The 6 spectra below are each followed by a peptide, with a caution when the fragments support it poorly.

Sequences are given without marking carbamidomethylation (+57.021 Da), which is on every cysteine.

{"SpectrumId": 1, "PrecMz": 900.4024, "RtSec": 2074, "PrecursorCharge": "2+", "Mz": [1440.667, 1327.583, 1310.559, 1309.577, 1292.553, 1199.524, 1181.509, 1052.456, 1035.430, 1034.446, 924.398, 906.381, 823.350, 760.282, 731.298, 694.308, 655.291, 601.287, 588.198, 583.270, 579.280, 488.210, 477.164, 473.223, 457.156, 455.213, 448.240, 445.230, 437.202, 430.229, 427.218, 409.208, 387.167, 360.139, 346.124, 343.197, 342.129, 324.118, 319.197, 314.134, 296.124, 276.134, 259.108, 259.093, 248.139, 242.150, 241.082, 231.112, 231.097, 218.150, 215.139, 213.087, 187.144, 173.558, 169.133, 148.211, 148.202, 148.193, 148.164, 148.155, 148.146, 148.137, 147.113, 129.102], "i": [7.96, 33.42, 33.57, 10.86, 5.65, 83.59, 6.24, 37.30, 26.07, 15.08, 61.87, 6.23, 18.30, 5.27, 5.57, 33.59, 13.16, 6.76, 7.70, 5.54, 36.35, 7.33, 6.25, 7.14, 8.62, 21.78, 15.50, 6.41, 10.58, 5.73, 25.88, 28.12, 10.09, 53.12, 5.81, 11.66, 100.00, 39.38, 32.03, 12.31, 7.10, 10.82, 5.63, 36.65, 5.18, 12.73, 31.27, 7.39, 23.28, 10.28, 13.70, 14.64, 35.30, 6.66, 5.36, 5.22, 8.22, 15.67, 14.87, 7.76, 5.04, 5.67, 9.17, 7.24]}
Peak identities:
b3-H2O	342.129
y10	1199.524
y8	924.398
b3	360.139
y9	1052.456
b2	259.093
y5	579.280
internal-TI-CO	187.144
y6	694.308
y11-NH3	1310.559
y11	1327.583
y3	319.197
b2-H2O	241.082
y9-NH3	1035.430
a2	231.097
b4-H2O	455.213
y7	823.350
y4	448.240
y9-H2O	1034.446
internal-TI	215.139
y11-H2O 2+	655.291
internal-IQ	242.150
internal-TIQ	343.197
y11-H2O	1309.577
internal-QF	276.134
y2	218.150
y1	147.113
y12	1440.667
y1-H2O	129.102
b4	473.223
b5	601.287
a4	445.230
internal-TEDM	477.164
y10-H2O	1181.509
y8-H2O	906.381
internal-TED	346.124
y4-H2O	430.229
b5-H2O	583.270
internal-QF-CO	248.139
Sequence: EETIQFQTEDMETAK
Conf.: 99%
Modified residues: none | Calculated monoisotopic mass: 1798.7931 Da | Share of listed intensity explained: 76% | Taxon: Homo sapiens

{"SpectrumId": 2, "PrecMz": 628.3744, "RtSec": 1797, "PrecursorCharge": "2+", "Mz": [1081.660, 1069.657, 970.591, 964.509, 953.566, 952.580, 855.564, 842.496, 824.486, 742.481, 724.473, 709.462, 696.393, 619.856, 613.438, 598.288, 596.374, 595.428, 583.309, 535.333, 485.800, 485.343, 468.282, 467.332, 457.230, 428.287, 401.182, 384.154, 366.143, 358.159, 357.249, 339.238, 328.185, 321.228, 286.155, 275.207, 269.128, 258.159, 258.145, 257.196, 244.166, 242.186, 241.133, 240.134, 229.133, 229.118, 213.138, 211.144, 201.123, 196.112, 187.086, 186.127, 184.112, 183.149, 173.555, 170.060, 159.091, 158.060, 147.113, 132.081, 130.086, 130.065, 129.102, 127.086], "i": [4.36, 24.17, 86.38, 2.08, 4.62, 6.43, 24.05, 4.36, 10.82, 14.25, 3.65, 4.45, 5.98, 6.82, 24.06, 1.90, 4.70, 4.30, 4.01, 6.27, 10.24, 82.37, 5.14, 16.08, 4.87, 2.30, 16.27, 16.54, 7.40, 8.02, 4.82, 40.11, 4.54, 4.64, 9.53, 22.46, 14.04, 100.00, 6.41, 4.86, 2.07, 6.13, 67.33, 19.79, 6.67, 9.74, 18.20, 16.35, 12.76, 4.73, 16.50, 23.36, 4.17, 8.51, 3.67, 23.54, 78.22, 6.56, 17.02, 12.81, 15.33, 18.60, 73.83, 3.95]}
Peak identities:
a2	258.159
y8	970.591
y4	485.343
Imm-W	159.091
y1-H2O	129.102
internal-KPL	339.238
y9	1069.657
y5	613.438
y7	855.564
y2	275.207
internal-EK-H2O	240.134
y1	147.113
internal-PL	211.144
b3	401.182
y4-H2O	467.332
y1-NH3	130.086
y6	742.481
internal-DL-CO	201.123
y8 2+	485.800
internal-DL	229.118
b2	286.155
internal-PL-CO	183.149
internal-DLE	358.159
precursor-NH3 2+	619.856
y8-H2O	952.580
internal-EK	258.145
y9 2+	535.333
internal-LK	242.186
internal-LEKP	468.282
internal-VDLE	457.230
y2-H2O	257.196
y8-NH3	953.566
internal-VDL	328.185
y6-H2O	724.473
y7 2+	428.287
b8-NH3	964.509
Sequence: WVDLEKPLKK
Conf.: 99%
Modified residues: none | Calculated monoisotopic mass: 1254.7336 Da | Share of listed intensity explained: 72% | Taxon: Homo sapiens

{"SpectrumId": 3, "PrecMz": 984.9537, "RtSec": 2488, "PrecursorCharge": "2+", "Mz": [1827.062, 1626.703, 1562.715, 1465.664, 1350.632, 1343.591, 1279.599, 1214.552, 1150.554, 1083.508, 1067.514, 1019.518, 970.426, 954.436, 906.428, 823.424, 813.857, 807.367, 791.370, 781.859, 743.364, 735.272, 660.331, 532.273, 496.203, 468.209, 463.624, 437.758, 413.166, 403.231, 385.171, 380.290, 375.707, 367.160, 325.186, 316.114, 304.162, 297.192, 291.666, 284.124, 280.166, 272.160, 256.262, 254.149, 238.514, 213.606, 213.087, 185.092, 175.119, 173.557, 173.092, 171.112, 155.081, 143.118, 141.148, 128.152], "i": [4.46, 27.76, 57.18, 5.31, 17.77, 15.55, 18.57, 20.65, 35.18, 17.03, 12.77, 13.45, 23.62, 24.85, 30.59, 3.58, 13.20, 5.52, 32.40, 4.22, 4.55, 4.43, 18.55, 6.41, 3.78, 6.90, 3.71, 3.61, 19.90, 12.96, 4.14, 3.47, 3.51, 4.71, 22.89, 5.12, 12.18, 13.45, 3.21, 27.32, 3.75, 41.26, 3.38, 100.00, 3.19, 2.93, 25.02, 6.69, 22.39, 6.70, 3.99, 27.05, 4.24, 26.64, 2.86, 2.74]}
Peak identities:
b3-H2O	254.149
y13-CH4SO	1562.715
b3	272.160
y9-CH4SO	1150.554
y6	791.370
y13	1626.703
internal-APD	284.124
b2	171.112
a2	143.118
internal-PD	213.087
y7	954.436
b4-H2O	325.186
y1	175.119
y9	1214.552
internal-PDAE	413.166
y10-CH4SO	1279.599
y5	660.331
y11-CH4SO	1350.632
y10	1343.591
y13 2+	813.857
y3	403.231
y8	1067.514
y2	304.162
internal-PD-CO	185.092
y4	532.273
y12-CH4SO	1465.664
internal-DAE	316.114
internal-TA-H2O	155.081
y13-CH4SO 2+	781.859
internal-TAPD	385.171
internal-TA	173.092
Sequence: GLTAPDAEM[Oxidation]LYMQEVER
Conf.: 65%
Competing matches: GLTAPDAEMLYM[Oxidation]QEVER [30%]
These differ only in where the modification sits.
Taxon: Homo sapiens

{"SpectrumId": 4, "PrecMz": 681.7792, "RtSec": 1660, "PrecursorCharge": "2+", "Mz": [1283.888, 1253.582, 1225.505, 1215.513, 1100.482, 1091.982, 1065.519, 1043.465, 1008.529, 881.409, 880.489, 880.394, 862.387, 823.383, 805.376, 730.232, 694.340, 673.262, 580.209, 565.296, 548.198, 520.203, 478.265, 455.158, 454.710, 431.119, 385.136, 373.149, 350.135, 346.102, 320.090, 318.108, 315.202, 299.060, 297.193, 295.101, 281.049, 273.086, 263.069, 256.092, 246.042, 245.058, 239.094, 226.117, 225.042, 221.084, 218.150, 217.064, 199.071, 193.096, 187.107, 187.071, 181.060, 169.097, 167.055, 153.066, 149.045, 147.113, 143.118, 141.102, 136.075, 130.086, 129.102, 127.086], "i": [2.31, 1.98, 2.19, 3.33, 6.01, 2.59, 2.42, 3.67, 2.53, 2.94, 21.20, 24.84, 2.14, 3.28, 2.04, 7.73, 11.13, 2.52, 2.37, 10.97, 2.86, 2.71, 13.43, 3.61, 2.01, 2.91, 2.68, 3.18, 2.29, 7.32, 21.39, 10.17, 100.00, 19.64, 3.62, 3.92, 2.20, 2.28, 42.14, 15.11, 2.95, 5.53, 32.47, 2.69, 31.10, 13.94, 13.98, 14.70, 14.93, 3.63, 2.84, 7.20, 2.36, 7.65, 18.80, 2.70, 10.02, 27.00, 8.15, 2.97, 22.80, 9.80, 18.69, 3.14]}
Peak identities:
y3	315.202
b2	263.069
y1	147.113
y8	880.394
Imm-Y	136.075
b3	320.090
y1-H2O	129.102
b3-CH4SO	256.092
b2-CH4SO	199.071
y2	218.150
y4	478.265
y6	694.340
y5	565.296
y1-NH3	130.086
internal-PA	169.097
internal-GE	187.071
y10	1100.482
b2-H2O	245.058
y9	1043.465
y3-H2O	297.193
y11	1215.513
y7	823.383
internal-PA-CO	141.102
precursor-NH3 2+	673.262
internal-YGE	350.135
y8-H2O	862.387
y7-H2O	805.376
Sequence: M[Oxidation]DGYGEESYPAK
Conf.: 99%
Modified residues: oxidation on M1 | Calculated monoisotopic mass: 1361.5445 Da | Share of listed intensity explained: 60% | Taxon: Homo sapiens

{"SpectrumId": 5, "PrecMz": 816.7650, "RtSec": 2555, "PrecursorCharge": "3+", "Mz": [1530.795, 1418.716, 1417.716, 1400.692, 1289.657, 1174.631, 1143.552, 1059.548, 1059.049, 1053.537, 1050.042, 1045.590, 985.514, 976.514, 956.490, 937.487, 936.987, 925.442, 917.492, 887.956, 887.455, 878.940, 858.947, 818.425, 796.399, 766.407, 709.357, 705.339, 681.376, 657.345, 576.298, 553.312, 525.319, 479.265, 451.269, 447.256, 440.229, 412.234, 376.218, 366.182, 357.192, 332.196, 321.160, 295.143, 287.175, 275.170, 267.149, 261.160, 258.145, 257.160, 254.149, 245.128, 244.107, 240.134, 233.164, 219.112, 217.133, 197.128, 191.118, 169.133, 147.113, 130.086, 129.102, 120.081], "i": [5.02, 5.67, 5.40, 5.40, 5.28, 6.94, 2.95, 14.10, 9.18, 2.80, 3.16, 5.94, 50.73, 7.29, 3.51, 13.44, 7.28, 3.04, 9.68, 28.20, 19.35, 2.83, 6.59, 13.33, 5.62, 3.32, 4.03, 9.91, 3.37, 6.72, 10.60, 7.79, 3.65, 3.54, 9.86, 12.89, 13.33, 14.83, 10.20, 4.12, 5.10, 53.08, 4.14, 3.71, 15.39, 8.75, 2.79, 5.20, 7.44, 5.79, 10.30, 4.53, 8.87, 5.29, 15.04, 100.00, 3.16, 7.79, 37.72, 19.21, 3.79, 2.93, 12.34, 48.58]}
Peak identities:
b2	219.112
b3	332.196
y17 2+	985.514
Imm-F	120.081
a2	191.118
y15 2+ M+1	887.956
y15 2+	887.455
internal-PV-CO	169.133
internal-LF-CO	233.164
y18 2+ M+1	1059.548
internal-PVGW	440.229
y7	818.425
y4	447.256
y1-H2O	129.102
y5	576.298
internal-PVG	254.149
y3	376.218
y6	705.339
a4	451.269
y8	917.492
y18 2+	1059.049
internal-GW	244.107
y2	275.170
internal-PV	197.128
internal-PVGWL	553.312
y2-NH3	258.145
y17-H2O 2+	976.514
y10	1174.631
y14 2+	858.947
y9	1045.590
y2-H2O	257.160
y12 M+1	1418.716
y12	1417.716
y12-NH3	1400.692
y11	1289.657
internal-LF	261.160
internal-GWL	357.192
y13	1530.795
internal-FP	245.128
y12 2+	709.357
y1	147.113
b4	479.265
internal-PVGWLQ	681.376
b13 2+	766.407
y18-H2O 2+	1050.042
internal-FP-CO	217.133
y1-NH3	130.086
y15-NH3 2+	878.940
Sequence: FALFPVGWLQDEKVLEEATQK
Conf.: 99%
Modified residues: none | Calculated monoisotopic mass: 2447.2737 Da | Share of listed intensity explained: 87% | Taxon: Homo sapiens

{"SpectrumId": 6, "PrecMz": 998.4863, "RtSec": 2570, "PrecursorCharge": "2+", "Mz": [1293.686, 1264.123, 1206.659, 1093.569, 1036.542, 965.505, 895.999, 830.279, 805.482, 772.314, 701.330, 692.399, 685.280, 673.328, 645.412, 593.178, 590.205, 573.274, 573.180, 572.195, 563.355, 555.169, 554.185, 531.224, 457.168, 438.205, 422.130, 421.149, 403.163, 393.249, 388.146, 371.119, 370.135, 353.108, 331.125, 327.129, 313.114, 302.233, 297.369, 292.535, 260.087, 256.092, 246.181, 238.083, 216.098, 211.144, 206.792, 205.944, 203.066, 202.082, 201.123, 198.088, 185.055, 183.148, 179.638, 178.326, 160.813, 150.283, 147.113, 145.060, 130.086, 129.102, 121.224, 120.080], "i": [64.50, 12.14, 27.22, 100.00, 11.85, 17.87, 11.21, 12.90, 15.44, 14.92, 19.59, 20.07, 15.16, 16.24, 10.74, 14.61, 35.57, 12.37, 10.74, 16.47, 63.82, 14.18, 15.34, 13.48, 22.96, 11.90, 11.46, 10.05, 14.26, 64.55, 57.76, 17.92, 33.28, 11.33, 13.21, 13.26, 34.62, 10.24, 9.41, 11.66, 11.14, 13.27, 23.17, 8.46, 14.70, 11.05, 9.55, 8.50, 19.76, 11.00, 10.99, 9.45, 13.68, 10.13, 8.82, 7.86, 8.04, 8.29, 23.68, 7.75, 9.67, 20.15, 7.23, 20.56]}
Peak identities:
y10	1093.569
y3	393.249
y12	1293.686
y5	563.355
b4	388.146
b6	590.205
b3-H2O	313.114
b4-H2O	370.135
y11	1206.659
y1	147.113
y2	246.181
b5-H2O	457.168
Imm-F	120.080
y1-H2O	129.102
y6	692.399
b2	203.066
b4-NH3	371.119
y8	965.505
b6-H2O	572.195
y7	805.482
b7-H2O	685.280
b8-H2O	772.314
internal-SQ	216.098
internal-CLE	403.163
b2-H2O	185.055
b3	331.125
y9	1036.542
internal-GSD	260.087
internal-IS	201.123
b6-NH3	573.180
y1-NH3	130.086
internal-SQ-H2O	198.088
internal-GS	145.060
Sequence: DSQGSDISIGACLEGIFVK
Conf.: 99%
Modified residues: only the fixed ones | Calculated monoisotopic mass: 1994.9619 Da | Share of listed intensity explained: 71% | Taxon: Homo sapiens

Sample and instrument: Peptides were generated by digestion with trypsin. Instrument | Orbitrap Fusion.